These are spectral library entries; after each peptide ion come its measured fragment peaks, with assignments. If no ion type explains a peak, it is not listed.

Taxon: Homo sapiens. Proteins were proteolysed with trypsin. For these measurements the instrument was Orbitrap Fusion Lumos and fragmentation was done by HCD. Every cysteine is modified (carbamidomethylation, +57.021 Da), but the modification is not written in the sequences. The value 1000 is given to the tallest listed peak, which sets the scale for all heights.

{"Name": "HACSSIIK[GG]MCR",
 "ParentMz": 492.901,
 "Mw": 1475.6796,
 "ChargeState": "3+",
 "peaks": [[175.119, 150, "y1"], [209.102, 196, "b2"], [263.098, 155, "b5-H2O²⁺"], [335.149, 188, "y2"], [354.668, 101, "y4²⁺"], [369.135, 79, "b3"], [411.212, 164, "y5²⁺"], [456.163, 76, "b4"], [466.190, 716, "y3"], [525.189, 376, "b5-H2O"], [543.198, 389, "b5"], [638.270, 316, "b6-H2O"], [656.283, 487, "b6"], [708.329, 1000, "y4"], [769.368, 197, "b7"], [821.413, 561, "y5"]]}
ID confidence: confident